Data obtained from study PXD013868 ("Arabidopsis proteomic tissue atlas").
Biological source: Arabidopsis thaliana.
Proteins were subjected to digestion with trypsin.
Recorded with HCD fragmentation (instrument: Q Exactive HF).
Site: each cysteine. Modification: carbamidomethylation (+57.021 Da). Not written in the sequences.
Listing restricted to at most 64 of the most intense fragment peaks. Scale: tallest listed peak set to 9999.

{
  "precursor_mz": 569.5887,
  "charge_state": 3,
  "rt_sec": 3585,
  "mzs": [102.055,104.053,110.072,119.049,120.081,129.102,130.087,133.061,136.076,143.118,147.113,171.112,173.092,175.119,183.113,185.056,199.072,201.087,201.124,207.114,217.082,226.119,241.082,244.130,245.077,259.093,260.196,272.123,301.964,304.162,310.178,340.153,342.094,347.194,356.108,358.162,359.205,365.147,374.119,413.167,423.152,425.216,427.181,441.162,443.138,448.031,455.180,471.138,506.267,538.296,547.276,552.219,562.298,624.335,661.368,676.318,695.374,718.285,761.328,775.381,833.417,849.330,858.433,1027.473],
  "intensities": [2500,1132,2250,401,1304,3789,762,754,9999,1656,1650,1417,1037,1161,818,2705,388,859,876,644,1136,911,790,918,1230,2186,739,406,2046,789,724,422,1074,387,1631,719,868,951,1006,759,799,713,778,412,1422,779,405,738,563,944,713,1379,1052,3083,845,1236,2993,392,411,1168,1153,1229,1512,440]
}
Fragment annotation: y_1 147.11; y_2 260.20; y_5 624.34; y_6 695.37; y_7 858.43; b_7 849.33; y_1-H2O 129.10; y_1-NH3 130.09; y_5-NH3++ 304.16; int. SNY 365.15; imm(E) 102.06; imm(M) 104.05; imm(Y) 136.08
Ranking:
- MDKSEEEYASNYLK (90%)
Mods: none
Error: -3.7 ppm
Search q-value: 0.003
Precursor neutral mass: 1705.744 Da
Order not fixed by the main ion series: M1-E7, S10-Y12